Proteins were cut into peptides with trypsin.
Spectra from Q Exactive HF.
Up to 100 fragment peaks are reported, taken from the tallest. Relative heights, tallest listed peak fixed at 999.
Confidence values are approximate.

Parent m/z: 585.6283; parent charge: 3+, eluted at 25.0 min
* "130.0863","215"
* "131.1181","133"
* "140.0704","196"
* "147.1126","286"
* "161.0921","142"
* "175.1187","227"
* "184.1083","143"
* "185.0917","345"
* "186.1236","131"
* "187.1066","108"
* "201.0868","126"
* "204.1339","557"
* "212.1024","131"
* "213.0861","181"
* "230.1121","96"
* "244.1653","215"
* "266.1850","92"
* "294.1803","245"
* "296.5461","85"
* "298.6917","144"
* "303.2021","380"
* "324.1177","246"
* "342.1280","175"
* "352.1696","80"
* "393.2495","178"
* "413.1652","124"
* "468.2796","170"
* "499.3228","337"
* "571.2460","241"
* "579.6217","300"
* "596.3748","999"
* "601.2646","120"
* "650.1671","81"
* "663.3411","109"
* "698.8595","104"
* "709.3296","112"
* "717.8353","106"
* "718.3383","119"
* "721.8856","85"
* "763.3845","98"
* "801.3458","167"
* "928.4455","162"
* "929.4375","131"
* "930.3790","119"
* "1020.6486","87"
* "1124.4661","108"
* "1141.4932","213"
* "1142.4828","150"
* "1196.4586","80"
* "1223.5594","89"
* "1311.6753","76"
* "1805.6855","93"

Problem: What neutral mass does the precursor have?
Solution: Mass (neutral) 1753.863 Da, computed as (m/z − 1.00728) × 3.

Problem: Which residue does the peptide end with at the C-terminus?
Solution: The residue is lysine (K).

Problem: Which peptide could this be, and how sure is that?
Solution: QTEAEDRNSQPPVVGK
Posterior probability: 99%

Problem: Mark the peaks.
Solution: 130.0863 [y1-NH3]; 147.1126 [y1]; 186.1236 [y2-H2O]; 187.1066 [y2-NH3]; 201.0868 [internal EA]; 204.1339 [y2]; 212.1024 [b2-H2O]; 213.0861 [b2-NH3]; 230.1121 [b2]; 294.1803 [internal PPV]; 298.6917 [y6(2+)]; 303.2021 [y3]; 342.1280 [b3-NH3]; 393.2495 [internal PPVV]; 413.1652 [b4-NH3]; 499.3228 [y5]; 571.2460 [b10-H2O(2+)]; 579.6217 [p-H2O(3+)]; 596.3748 [y6]; 663.3411 [y12(2+)]; 698.8595 [y13(2+)]; 717.8353 [b13-H2O(2+)]; 718.3383 [b13-H2O(2+) 13C]; 763.3845 [y14(2+)]; 1141.4932 [b10-H2O]

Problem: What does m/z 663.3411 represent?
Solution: The peak at m/z 663.3411 is assigned to y12(2+), which represents the last 12 residues (EDRNSQPPVVGK), charge 2+.

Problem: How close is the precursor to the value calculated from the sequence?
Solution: The expected m/z is 585.6271, making the error +2.0 ppm.

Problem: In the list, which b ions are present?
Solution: b2.

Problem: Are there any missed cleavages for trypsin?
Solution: 1 missed: after R7.